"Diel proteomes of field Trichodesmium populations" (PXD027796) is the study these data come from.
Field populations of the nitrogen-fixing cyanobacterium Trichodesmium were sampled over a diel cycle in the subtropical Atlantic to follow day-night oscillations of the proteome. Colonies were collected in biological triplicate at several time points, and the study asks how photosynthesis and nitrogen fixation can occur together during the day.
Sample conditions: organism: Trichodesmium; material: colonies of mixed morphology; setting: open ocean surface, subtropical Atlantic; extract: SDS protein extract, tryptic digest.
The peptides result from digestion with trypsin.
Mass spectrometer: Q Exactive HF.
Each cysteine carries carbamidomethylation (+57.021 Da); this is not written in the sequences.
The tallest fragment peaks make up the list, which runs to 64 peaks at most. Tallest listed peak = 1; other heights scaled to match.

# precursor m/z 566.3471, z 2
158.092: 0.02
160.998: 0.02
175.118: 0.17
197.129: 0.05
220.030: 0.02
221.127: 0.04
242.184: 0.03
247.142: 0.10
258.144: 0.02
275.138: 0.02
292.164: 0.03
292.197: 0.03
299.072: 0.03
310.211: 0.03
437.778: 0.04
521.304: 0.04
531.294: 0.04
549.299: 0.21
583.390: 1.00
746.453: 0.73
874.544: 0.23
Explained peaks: {"y1": 175.118, "y5": 583.390, "y5++": 292.197, "y6": 746.453, "y7": 874.544, "y7++": 437.778, "b3": 258.144, "b5": 549.299, "y1-NH3": 158.092, "b5-H2O": 531.294, "a5": 521.304, "internal-PV": 197.129, "internal-IK": 242.184, "internal-KY": 292.164, "internal-PVI": 310.211}
Suggested sequence: SGIKYPVIVR
Conf.: high, 90%
Next best: n/a
Modifications: none; Chemical formula: C53H90N14O13; Calculated mass: 1130.6812 Da; Matched intensity: 92%; Cleavages seen: 4 of 9; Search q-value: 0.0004; Precursor neutral mass: 1130.680 Da; Stretches of unproven order: S1-I3, P6-V9